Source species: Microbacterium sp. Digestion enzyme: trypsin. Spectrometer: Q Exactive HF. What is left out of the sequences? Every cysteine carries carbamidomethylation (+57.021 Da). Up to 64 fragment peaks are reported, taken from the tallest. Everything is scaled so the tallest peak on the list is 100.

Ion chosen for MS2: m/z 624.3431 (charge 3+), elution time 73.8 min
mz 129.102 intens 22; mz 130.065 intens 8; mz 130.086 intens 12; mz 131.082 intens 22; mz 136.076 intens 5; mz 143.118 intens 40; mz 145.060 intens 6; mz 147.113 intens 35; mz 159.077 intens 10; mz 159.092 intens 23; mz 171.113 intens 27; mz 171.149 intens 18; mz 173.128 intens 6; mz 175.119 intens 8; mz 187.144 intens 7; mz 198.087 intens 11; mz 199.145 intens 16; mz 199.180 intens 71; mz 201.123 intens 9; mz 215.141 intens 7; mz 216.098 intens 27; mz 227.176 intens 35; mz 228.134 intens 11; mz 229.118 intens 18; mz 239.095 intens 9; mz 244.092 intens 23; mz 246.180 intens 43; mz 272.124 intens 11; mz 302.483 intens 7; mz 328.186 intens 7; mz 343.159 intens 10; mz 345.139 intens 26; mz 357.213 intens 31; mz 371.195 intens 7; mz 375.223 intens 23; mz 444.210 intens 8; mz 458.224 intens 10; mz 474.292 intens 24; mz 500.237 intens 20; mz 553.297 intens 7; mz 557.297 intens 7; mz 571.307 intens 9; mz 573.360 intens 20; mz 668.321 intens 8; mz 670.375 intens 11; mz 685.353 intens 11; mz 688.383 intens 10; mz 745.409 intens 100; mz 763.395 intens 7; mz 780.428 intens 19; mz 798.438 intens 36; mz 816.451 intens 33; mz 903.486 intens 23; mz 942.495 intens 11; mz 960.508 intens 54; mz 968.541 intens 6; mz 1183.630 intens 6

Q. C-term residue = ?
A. Lysine, K.

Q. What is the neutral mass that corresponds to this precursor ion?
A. (m/z − 1.00728) × 3 = 1870.007 Da.

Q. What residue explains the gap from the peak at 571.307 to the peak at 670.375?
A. That is a gap of 99.068, so it matches valine (V) (residue mass 99.068).

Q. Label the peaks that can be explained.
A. 129.102 is y1-H2O, 130.086 is y1-NH3, 131.082 is SA-CO internal, 143.118 is VA-CO internal, 145.060 is GS internal, 147.113 is y1, 159.077 is SA internal, 171.113 is VA internal, 171.149 is VV-CO internal, 187.144 is LT-CO internal, 198.087 is TN-H2O internal, 199.145 is VV internal, 199.180 is a2, 201.123 is EV-CO internal, 215.141 is LT internal, 216.098 is TN internal, 227.176 is b2, 228.134 is VAG internal, 229.118 is EV internal, 244.092 is NE internal, 246.180 is y2, 272.124 is GDV internal, 328.186 is VVE internal, 343.159 is NEV internal, 345.139 is TNE internal, 357.213 is y3-H2O, 371.195 is GDVV internal, 375.223 is y3, 444.210 is TNEV internal, 458.224 is LTNE internal, 474.292 is y4, 553.297 is b5-H2O, 557.297 is y12-NH3^2, 571.307 is b5, 573.360 is y5, 670.375 is b6, 688.383 is y6, 745.409 is y7, 763.395 is y16-H2O^2, 780.428 is b8-H2O, 798.438 is b8, 816.451 is y8, 903.486 is y9, 942.495 is y10-H2O, 960.508 is y10, 968.541 is b10, 1183.630 is b13

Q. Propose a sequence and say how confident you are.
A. ILTNEVAGLGSAGDVVEVK (confidence 0.99)